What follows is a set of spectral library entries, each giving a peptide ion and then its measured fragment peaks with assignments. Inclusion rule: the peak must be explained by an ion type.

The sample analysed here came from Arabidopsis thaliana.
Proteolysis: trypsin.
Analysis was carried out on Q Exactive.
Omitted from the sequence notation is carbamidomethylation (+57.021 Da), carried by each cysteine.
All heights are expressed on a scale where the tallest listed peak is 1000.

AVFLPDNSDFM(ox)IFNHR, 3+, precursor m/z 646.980
426.220 (155) = y3+, 482.229 (84) = y7-NH3++, 529.189 (193) = PDNSD internal, 573.292 (388) = y4+, 674.308 (76) = y11-CH4SO++
676.257 (82) = PDNSDF internal, 686.380 (284) = y5+, 706.310 (177) = y11++, 722.837 (521) = y12-CH4SO++, 746.325 (207) = y12-NH3++
754.835 (1000) = y12++, 779.378 (64) = y13-CH4SO++, 811.383 (123) = y13++, 833.408 (164) = y6+, 916.483 (315) = y7-CH4SO+
1031.514 (172) = y8-CH4SO+, 1095.498 (133) = y8+, 1118.540 (176) = y9-CH4SO+, 1182.537 (199) = y9+, 1232.591 (244) = y10-CH4SO+
1296.589 (153) = y10+, 1347.615 (292) = y11-CH4SO+, 1411.613 (225) = y11+, 1444.662 (199) = y12-CH4SO+, 1508.671 (213) = y12+
ID confidence: 99%

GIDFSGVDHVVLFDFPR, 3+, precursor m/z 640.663
419.238 (438) = y3+, 534.271 (132) = y4+, 565.315 (157) = y9++, 681.341 (313) = y5+, 700.876 (227) = y12++
742.361 (121) = b14-H2O++, 744.385 (464) = y13++, 794.428 (594) = y6+, 817.927 (352) = y14++, 866.429 (152) = y15-H2O++
875.437 (1000) = y15++, 893.492 (988) = y7+, 992.560 (621) = y8+, 1129.630 (342) = y9+, 1244.648 (479) = y10+
ID confidence: 99%

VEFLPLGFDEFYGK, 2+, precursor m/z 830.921
376.188 (228) = b3+, 514.274 (33) = y4+, 530.263 (35) = PLGFD internal, 586.784 (127) = y10++, 643.315 (46) = y5+
659.310 (18) = PLGFDE internal, 758.331 (18) = y6+, 905.406 (26) = y7+, 962.427 (174) = y8+, 1075.517 (59) = y9+
1172.568 (1000) = y10+, 1432.738 (97) = y12+
ID confidence: 99%

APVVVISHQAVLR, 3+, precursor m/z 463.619
362.216 (303) = y6++, 405.738 (362) = y7++, 439.939 (337) = y12+++, 511.814 (560) = y9++, 561.347 (779) = y10++
586.368 (425) = y5+, 610.882 (274) = y11++, 723.424 (260) = y6+, 810.462 (1000) = y7+, 923.547 (707) = y8+
1022.609 (398) = y9+
ID confidence: 99%